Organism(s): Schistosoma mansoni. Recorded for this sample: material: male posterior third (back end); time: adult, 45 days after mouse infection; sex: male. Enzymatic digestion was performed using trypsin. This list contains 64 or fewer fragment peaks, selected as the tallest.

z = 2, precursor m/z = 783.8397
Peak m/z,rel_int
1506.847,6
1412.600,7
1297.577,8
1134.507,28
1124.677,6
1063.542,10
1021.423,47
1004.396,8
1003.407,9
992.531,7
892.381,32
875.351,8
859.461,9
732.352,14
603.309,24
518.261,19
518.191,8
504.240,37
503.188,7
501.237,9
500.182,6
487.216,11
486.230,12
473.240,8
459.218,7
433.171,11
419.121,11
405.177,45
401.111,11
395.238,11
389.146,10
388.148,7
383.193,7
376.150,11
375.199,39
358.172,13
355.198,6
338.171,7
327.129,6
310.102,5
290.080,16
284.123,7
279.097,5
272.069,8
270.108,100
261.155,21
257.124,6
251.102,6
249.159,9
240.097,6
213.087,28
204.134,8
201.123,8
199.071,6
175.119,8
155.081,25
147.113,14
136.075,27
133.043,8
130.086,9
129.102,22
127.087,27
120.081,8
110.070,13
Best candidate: GPDYLEC(+57.02)EVENGGK
Match confidence: 99%
Formula: C65H99N17O26S; Calculated monoisotopic mass: 1565.6668 Da; Precursor mass error: -1.2 ppm; Intensity explained: 78%; Cleavages seen: 12 of 13; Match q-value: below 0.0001; From protein: Pyruvate kinase (A0A3Q0KH21); Protein positions: 201-214; Order not shown by the fragments: G1-P2
Marked peaks:
127.087	a2
129.102	y1-H2O
130.086	y1-NH3
133.043	imm(C(cam))
136.075	imm(Y)
147.113	y1
155.081	b2
204.134	y2
213.087	int. PD
251.102	int. DY-CO
261.155	y3
270.108	b3
272.069	int. EC(+57.02)-H2O
279.097	int. DY
290.080	int. EC(+57.02)
358.172	y4-NH3
375.199	y4
376.150	int. PDY
389.146	int. C(+57.02)EV
401.111	int. EC(+57.02)E-H2O
405.177	a4
419.121	int. EC(+57.02)E
433.171	b4
486.230	y5-H2O
487.216	y5-NH3
504.240	y5
518.191	int. EC(+57.02)EV
603.309	y6
732.352	y7
875.351	y8-NH3
892.381	y8
1003.407	y9-H2O
1004.396	y9-NH3
1021.423	y9
1134.507	y10
1297.577	y11
1412.600	y12